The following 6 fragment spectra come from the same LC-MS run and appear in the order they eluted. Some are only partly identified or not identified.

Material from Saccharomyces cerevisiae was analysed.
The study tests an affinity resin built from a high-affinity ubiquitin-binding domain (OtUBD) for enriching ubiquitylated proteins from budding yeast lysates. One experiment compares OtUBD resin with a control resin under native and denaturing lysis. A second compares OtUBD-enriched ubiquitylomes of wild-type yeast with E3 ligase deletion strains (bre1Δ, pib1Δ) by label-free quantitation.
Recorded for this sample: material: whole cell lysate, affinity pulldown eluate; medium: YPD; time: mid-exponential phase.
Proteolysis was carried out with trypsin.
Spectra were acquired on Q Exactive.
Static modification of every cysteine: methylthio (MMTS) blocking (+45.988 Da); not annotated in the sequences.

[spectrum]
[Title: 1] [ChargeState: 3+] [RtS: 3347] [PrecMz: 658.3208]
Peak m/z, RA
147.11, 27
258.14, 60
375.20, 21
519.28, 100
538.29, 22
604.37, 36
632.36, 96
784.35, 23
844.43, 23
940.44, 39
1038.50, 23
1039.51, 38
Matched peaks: 147.11 y1 +K; 538.29 y4 +YVE; 784.35 y6 +MD; 519.28 b4; 632.36 b5 +L; 844.43 b7 +PD; 258.14 y2-H2O; 604.37 a5
Possible identities:
#1 RPQHLPDSEKMDYVEK picked at isotope +1 (prob. 0.90)

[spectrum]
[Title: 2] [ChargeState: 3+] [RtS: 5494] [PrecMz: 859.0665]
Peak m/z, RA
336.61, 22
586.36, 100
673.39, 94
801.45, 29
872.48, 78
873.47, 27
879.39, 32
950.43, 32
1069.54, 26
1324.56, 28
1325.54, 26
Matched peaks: 586.36 y5; 673.39 y6 +S; 801.45 y7 +Q; 872.48 y8 +A; 879.39 b8; 950.43 b9 +A; 1324.56 b12 +NME
Possible identities:
#1 TPTPTYM[+15.9949]AANMEYNTAQSPQTLK picked at isotope +1 (prob. 0.85)

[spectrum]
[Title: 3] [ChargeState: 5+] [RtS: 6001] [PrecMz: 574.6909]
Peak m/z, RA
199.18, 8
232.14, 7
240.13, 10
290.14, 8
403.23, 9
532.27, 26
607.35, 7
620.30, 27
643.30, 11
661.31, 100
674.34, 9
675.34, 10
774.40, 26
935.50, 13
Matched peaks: 290.14 y2 +DR; 403.23 y3 +I; 532.27 y4 +E; 661.31 y5 +E; 774.40 y6 +I; 675.34 b18^3; 643.30 y5-H2O; 240.13 b2-H2O
Possible identities:
#1 EKEIVSSHESKEDIIANNAIEEIDR picked at isotope +1 (prob. 0.90)

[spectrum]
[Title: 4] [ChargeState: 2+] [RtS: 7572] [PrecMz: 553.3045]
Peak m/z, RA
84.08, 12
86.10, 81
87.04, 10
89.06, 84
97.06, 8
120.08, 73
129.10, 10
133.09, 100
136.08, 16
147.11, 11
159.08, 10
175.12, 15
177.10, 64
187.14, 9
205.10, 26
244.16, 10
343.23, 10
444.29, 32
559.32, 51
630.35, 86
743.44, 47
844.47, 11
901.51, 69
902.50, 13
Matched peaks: 175.12 y1 +R; 444.29 y4 +IVG; 559.32 y5 +D; 630.35 y6 +A; 743.44 y7 +L; 901.51 y9 +GT; 205.10 b2 +GF; 177.10 a2; 159.08 internal-GT; 86.10 imm(L/I); 120.08 imm(F)
Possible identities:
#1 GFGTLADIVGR (prob. 0.99)

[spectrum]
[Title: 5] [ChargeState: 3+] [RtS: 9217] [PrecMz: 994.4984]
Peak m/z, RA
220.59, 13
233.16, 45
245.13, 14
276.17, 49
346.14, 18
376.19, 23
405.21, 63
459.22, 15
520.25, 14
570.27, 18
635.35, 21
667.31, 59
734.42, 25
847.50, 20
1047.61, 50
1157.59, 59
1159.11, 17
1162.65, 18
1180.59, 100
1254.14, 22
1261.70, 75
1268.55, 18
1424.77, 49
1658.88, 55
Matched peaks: 635.35 y5; 734.42 y6 +V; 847.50 y7 +L; 1047.61 y9 +SI; 1162.65 y10 +D; 1261.70 y11 +V; 1424.77 y12 +Y; 1658.88 y14 +PH; 1157.59 y20^2; 276.17 b2 +FK; 405.21 b3 +E; 667.31 b5 +FD; 376.19 internal-VFE
Possible identities:
#1 FKEFDPQTTNNPHYVDSILVFEALR picked at isotope +1 (prob. 0.90)

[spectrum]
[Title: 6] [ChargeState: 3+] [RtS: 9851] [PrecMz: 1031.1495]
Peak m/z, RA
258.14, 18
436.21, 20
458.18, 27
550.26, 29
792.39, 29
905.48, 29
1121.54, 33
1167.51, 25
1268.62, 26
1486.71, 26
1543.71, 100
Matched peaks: 436.21 y4; 550.26 y5 +N; 792.39 y6 +K[+114.0429]; 905.48 y7 +I; 1121.54 y9 +TD; 1268.62 y10 +F; 1543.71 y13 +GSM; 258.14 b3 +AVS
Possible identities:
#1 AVSDSSVINQMTDSLGSMFTDIK[+114.0429]NSSSR (prob. 0.40)